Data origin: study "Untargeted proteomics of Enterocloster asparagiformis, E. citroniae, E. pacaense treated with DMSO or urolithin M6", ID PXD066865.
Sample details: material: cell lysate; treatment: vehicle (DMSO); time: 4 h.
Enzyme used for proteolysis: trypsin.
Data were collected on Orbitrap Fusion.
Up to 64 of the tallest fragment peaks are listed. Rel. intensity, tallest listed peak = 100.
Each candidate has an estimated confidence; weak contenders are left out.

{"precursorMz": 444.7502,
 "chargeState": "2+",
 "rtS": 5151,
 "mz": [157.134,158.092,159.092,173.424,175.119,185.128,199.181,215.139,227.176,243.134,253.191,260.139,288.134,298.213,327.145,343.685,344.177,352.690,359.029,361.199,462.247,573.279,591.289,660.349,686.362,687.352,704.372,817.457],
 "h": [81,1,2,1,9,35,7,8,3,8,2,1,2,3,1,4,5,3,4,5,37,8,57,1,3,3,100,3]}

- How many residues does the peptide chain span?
  7 residues long.

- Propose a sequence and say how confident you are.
  ALLETWR
How sure: 99%

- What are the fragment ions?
  y1	175.12
y2	361.20
y3	462.25
y4	591.29
y5	704.37
y5 2+	352.69
y6	817.46
b2	185.13
b3	298.21
y1-NH3	158.09
y4-H2O	573.28
y5-H2O	686.36
y5-NH3	687.35
y5-H2O 2+	343.69
a2	157.13
LL-CO internal	199.18
LE-CO internal	215.14
LL internal	227.18
LE internal	243.13
TW-CO internal	260.14
TW internal	288.13
W immonium	159.09

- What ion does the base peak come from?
  m/z 704.372 corresponds to y5, i.e. the last 5 residues (LETWR), charge 1+.

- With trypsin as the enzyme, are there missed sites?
  Count: 0.

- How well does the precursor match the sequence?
  The calculated m/z equals 444.7505; accordingly, the error equals -0.7 ppm.

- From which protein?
  SEC-C domain-containing protein (ABID13_000646, A0A3E2VJL3, Enterocloster citroniae), residues 2 to 8 (not unique: other genes encoding it, 2).